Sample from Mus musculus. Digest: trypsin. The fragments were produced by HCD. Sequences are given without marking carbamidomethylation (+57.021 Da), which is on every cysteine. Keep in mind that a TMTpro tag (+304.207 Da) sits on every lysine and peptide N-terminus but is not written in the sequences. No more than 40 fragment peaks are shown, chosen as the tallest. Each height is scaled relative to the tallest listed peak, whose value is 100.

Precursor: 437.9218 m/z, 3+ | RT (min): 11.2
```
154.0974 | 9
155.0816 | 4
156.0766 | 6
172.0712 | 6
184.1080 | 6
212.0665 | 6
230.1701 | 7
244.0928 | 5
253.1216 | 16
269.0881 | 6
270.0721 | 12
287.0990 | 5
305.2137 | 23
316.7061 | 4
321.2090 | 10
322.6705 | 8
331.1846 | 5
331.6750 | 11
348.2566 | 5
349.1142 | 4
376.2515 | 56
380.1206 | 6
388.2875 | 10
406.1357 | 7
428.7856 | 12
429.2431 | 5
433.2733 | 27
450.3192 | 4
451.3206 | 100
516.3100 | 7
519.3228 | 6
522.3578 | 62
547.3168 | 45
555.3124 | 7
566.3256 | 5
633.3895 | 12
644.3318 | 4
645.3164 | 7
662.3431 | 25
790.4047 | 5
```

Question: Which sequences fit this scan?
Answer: AGNDQAK (confidence 99%)

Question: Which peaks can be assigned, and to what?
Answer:
451.3206  y1
522.3578  y2
376.2515  b1
547.3168  b3
433.2733  b2
662.3431  b4
305.2137  cleaved tag
633.3895  y3-17
645.3164  b4-17
519.3228  a3
172.0712  internal-GN
348.2566  a1
287.0990  internal-GND
244.0928  internal-DQ
790.4047  b5
644.3318  b4-18

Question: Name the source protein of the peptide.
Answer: Receptor-type tyrosine-protein phosphatase zeta (Ptprz1, B9EKR1), residues 354 to 360.